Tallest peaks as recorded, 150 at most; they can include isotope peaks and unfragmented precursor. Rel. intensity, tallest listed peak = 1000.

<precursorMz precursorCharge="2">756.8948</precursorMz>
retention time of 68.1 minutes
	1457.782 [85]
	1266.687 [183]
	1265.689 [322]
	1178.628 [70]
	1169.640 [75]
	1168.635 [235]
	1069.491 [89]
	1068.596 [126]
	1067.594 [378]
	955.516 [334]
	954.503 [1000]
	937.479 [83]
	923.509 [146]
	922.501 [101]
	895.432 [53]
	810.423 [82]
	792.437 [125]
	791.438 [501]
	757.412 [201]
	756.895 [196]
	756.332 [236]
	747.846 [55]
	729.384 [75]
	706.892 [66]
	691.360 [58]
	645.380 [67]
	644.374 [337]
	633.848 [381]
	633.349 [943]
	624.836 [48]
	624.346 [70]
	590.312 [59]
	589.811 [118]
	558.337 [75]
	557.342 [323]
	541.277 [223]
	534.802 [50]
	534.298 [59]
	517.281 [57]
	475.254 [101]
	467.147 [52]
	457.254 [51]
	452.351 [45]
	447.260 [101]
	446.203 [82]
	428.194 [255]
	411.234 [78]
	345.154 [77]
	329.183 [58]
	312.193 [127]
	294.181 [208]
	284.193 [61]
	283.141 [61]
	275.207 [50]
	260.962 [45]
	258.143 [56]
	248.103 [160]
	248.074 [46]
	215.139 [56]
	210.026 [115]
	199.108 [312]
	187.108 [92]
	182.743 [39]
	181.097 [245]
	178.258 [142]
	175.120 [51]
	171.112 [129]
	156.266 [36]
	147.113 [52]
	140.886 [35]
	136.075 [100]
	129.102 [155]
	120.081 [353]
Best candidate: [Carbamyl]-GFPTIYFSPANKK
Probability: 0.85
Competing matches: -
PTMs: carbamylation on the N-terminus
Molecular formula: C72H105N17O19
Share of listed intensity explained: 74%
Backbone bonds with an ion: 10 of 12
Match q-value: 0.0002
Taxon: Mus musculus
Assignments: 147.11 y1, 275.21 y2, 557.34 y5, 644.37 y6, 791.44 y7, 954.50 y8, 1067.59 y9, 534.30 y9++, 1168.64 y10, 1265.69 y11, 633.35 y11++, 706.89 y12++, 248.10 b2, 345.15 b3, 446.20 b4, 129.10 y1-H2O, 937.48 y8-NH3, 624.35 y11-H2O++, 624.84 y11-NH3++, 428.19 b4-H2O, 541.28 b5-H2O, 756.90 parent++, 171.11 internal PT-CO, 181.10 internal PT-H2O, 199.11 internal PT, 215.14 internal TI, 283.14 internal PAN, 294.18 internal PTI-H2O, 312.19 internal PTI, 411.23 internal PANK, 475.25 internal PTIY, 120.08 imm(F), 136.08 imm(Y), 534.80 y9++ isotope, 633.85 y11++ isotope, 645.38 y6 isotope, 792.44 y7 isotope, 1068.60 y9 isotope, 1169.64 y10 isotope, 1266.69 y11 isotope

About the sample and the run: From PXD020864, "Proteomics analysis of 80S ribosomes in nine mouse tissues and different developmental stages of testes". Source organism: Mus musculus. The study profiles the protein composition of 80S monosomes purified from nine adult mouse tissues to look for tissue-specific ribosome heterogeneity. It also profiles testes at 1, 2, 3 and 4 weeks after birth to follow ribosome composition during testis development. Sample details: material: kidney; time: adult; extract: 80S ribosome (monosome) proteins. The protein sample was treated with trypsin for digestion. Recorded with HCD fragmentation (instrument: Orbitrap Fusion Lumos).